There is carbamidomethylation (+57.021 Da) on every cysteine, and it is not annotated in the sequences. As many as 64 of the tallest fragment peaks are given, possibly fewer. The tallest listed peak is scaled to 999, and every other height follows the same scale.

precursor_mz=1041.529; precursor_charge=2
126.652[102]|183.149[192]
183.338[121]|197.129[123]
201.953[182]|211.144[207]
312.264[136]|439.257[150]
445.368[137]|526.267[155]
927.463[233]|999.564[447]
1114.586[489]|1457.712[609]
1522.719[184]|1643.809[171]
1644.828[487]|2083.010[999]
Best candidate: VPIEWDEVDVTAVRGPDGK
Confidence: 0.90
Close rivals: nothing close
Formula: C92H144N24O31
Calculated monoisotopic mass: 2081.0429 Da
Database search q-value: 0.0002
Precursor neutral mass: 2081.043 Da
Peak annotations:
126.652[102] unknown|183.149[192] unknown
183.338[121] unknown|197.129[123] b(2)+
201.953[182] unknown|211.144[207] unknown
312.264[136] unknown|439.257[150] b(4)+
445.368[137] unknown|526.267[155] internal PIEW
927.463[233] unknown|999.564[447] y(10)+
1114.586[489] y(11)+|1457.712[609] unknown
1522.719[184] unknown|1643.809[171] y(15)+
1644.828[487] unknown|2083.010[999] unknown

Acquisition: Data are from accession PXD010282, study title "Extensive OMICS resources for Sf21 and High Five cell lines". Species listed for the study: Spodoptera frugiperda and Trichoplusia ni. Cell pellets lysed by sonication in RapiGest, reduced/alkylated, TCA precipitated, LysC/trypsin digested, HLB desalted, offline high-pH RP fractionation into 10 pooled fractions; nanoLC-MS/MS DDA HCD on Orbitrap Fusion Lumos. Recorded for this sample: strain: High Five; material: cells; extract: tryptic peptides, high pH reversed-phase prefractionated; method: MaxQuant Andromeda peak list, HCD FTMS. Digestion: trypsin. Note that fragments of known charge are reported as if singly charged.